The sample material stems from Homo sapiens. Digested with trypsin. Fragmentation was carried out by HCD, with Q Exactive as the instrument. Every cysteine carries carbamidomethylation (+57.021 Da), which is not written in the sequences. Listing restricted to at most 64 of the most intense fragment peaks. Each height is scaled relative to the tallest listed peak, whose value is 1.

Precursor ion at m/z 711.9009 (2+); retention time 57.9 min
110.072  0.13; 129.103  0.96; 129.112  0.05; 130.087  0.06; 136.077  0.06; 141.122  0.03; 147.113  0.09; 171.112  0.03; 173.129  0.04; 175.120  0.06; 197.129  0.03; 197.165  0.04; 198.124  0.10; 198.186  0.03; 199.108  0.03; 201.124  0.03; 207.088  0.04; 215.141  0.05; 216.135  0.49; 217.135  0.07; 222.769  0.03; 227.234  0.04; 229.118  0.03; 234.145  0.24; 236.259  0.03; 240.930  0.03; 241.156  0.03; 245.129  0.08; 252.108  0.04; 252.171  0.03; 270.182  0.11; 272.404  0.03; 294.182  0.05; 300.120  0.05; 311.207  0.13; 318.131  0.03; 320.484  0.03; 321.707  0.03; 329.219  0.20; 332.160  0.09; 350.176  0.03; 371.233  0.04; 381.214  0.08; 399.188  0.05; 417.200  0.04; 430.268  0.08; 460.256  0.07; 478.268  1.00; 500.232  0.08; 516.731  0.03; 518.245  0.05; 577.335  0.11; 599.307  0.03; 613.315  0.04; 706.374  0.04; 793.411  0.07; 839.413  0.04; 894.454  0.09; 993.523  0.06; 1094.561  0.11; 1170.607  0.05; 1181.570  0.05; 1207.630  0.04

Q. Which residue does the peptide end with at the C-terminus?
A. K = lysine.

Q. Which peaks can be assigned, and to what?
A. y1-18 = 129.103, y1-17 = 130.087, y1 = 147.113, TV-28 internal = 173.129, VP internal = 197.129, b2-18 = 198.124, b2-17 = 199.108, TV internal = 201.124, IT internal = 215.141, b2 = 216.135, PF-28 internal = 217.135, EV internal = 229.118, y2 = 234.145, PF internal = 245.129, TSE-18 internal = 300.120, b3-18 = 311.207, TSE internal = 318.131, b3 = 329.219, PFS internal = 332.160, y3 = 381.214, VTSE internal = 417.200, b4 = 430.268, y4-18 = 460.256, y4 = 478.268, y5 = 577.335, y6 = 706.374, y7 = 793.411, y8 = 894.454, y9 = 993.523, y10 = 1094.561

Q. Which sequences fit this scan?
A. SKITVTSEVPFSK (prob. 99%)

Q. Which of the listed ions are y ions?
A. y1, y2, y3, y4, y5, y6, y7, y8, y9 and y10.

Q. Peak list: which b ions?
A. b2, b3 and b4.

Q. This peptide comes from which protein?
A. Large ribosomal subunit protein eL22 (RPL22, P35268), residues 68 to 80.

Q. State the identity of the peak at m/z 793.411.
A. At m/z 793.411 the ion is y7, which denotes the last 7 residues (SEVPFSK), charge 1+.